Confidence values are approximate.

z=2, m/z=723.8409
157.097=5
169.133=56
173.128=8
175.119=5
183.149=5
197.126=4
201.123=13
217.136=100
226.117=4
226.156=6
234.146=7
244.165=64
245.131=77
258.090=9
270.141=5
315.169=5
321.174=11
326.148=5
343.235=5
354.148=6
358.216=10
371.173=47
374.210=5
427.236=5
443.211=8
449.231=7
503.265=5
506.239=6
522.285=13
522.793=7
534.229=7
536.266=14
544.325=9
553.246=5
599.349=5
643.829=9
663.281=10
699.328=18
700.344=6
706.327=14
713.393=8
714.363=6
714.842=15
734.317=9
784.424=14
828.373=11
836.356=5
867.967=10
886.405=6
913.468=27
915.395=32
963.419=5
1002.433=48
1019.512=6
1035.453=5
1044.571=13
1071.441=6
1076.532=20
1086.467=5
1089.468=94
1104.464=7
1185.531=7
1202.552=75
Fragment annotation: 173.128: LS-CO internal, 201.123: LS internal, 217.136: a2, 234.146: y2, 245.131: b2, 321.174: y3, 358.216: b3, 427.236: b4-H2O, 449.231: y4, 536.266: y5, 699.328: y6, 714.842: prec-H2O^2, 828.373: y7, 915.395: y8, 1002.433: y9, 1089.468: y10, 1185.531: y11-NH3, 1202.552: y11
Best candidate: LMLSSSEYSQSSK
Probability: 0.99
Other contenders: none close
Mods: none
Error: -2.5 ppm
Bonds covered: 10 of 12
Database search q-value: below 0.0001
Observed mass: 1445.667 Da

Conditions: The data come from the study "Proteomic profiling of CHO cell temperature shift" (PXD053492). The specimen is from Cricetulus griseus. Sample details: strain: CHO-K1 (monoclonal antibody producing); material: cells; medium: SFM-II; treatment: temperature shift to 31 °C. Digestion was done with trypsin. Fragmentation by HCD; spectra measured on Orbitrap Eclipse.